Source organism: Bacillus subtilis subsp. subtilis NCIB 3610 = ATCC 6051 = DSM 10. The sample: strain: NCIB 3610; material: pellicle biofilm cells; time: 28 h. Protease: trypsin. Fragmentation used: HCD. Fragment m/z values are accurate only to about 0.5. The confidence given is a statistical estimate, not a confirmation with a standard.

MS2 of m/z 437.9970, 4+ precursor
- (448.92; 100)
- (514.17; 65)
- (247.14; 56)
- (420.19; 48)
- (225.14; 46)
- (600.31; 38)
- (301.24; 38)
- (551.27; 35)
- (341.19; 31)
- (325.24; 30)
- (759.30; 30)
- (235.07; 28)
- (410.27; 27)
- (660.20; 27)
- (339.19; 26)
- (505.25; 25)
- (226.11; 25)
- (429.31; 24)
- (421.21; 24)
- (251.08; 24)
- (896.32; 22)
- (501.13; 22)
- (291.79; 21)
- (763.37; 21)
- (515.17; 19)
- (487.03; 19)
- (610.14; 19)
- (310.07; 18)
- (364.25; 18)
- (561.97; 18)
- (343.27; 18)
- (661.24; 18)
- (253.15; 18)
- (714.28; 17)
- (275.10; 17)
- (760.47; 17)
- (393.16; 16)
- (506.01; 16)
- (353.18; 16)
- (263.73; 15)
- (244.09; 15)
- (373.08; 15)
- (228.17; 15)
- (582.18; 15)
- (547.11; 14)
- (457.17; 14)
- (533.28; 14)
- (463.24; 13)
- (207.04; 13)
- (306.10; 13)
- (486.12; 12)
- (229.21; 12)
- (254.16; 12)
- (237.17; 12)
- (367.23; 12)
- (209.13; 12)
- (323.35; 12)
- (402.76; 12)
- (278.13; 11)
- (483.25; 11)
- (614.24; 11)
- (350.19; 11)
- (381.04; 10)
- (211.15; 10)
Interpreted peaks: 244.09 -> y2 +PK, 301.24 -> y3 +G, 547.11 -> y5 +MD, 660.20 -> y6 +L, 759.30 -> y7 +V, 896.32 -> y8 +H, 448.92 -> y8^2+, 505.25 -> y9^2+ +I, 561.97 -> y10^2+ +I, 457.17 -> b3 +RWN, 514.17 -> b4 +G, 515.17 -> b4 M+1, 760.47 -> y7 M+1
Sequences that fit:
* RWNGLIIHVLMDGPK, probability 99%
Chemical formula: C80H129N23O19S; Theoretical neutral mass: 1747.9556 Da; Precursor mass error: +1.9 ppm; Explained intensity: 29%; Bonds covered: 10 of 14; Source protein: HTH-type transcriptional regulator YodB (yodB, O34844); Location: 19-33; Stretches of unproven order: R1-N3, M11-D12, P14-K15